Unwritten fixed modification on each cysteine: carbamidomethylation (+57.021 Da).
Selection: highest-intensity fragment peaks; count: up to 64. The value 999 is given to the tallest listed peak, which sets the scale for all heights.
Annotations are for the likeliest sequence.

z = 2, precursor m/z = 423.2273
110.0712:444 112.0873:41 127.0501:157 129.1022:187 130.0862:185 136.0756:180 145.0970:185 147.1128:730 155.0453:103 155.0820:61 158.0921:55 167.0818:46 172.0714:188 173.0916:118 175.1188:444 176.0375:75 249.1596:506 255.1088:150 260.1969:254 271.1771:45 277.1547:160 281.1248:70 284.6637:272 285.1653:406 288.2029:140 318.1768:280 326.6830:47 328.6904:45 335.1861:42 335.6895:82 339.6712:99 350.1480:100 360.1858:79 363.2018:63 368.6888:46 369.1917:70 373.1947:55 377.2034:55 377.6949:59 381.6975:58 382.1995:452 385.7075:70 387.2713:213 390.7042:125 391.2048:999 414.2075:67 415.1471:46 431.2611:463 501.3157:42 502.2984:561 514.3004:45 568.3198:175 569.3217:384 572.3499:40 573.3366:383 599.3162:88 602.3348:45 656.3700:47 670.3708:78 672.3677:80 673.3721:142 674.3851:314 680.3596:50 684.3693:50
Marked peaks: y1 +R (175.1188) | y2 +L (288.2029) | y3 +V (387.2713) | y4 +N[Deamidated] (502.2984) | y5 +A (573.3366) | y6 +T (674.3851) | b2 +GN (172.0714) | y1-NH3 (158.0921) | y2-NH3 (271.1771) | y6-H2O (656.3700) | y6-H2O++ (328.6904) | y7-H2O++ (385.7075) | b2-NH3 (155.0453) | b3-H2O (255.1088) | imm(R-NH3) (112.0873)
Candidate: GNTAN[Deamidated]VLR
Conf.: tentative
Alternatives: GNTAN[Deamidated]VIR (tentative)

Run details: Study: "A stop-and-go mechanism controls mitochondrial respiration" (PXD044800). The sample was taken from Saccharomyces cerevisiae. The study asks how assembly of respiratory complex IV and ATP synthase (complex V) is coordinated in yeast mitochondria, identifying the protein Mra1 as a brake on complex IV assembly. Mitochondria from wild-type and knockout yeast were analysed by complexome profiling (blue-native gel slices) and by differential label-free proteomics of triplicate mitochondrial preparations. Sample conditions: material: mitochondria. Digest: trypsin. These spectra were measured on Orbitrap Exploris 480.